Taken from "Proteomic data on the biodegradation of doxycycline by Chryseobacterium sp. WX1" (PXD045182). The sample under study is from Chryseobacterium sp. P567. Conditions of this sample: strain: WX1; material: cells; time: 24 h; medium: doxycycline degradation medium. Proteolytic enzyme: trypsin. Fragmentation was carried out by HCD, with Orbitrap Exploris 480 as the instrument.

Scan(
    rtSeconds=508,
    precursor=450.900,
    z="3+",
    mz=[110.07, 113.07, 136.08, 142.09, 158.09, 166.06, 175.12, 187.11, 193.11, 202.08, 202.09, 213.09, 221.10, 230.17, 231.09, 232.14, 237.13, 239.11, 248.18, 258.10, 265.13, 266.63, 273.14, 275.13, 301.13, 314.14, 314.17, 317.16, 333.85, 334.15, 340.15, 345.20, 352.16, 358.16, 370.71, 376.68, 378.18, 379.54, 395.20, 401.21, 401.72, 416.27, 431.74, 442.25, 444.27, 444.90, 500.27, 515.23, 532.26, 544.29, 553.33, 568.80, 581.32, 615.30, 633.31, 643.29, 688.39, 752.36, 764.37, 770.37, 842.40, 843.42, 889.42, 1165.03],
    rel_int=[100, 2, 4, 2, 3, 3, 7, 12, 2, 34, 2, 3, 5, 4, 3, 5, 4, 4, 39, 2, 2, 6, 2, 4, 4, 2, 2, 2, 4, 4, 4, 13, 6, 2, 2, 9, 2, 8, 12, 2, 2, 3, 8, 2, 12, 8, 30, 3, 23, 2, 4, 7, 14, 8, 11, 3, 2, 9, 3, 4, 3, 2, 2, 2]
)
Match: [TMT6plex]-DVHHTHYGR, probability 0.99
Elemental formula: C56[13C]4H88N19[15N]O16 | Theoretical neutral mass: 1349.6792 Da | Share of listed intensity explained: 59% | Cleavages seen: 8 of 8 | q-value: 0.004 | Residues the ladder does not order: none
Fragment ions: 110.07 immonium H, 136.08 immonium Y, 158.09 y1-17, 175.12 y1, 221.10 internal-HT-18, 230.17 intact tag, 232.14 y2, 237.13 internal-VH, 239.11 internal-HT, 266.63 y4^2, 273.14 internal-HY-28, 275.13 internal-HH, 301.13 internal-HY, 317.16 y5^2, 345.20 b1, 376.68 y6-18^2, 378.18 y3-17, 395.20 y3, 401.21 b5-18^2, 416.27 a2, 444.27 b2, 444.90 p-18^3, 515.23 y4-17, 532.26 y4, 553.33 a3, 581.32 b3, 615.30 y5-18, 633.31 y5, 752.36 y6-18, 770.37 y6, 889.42 y7-18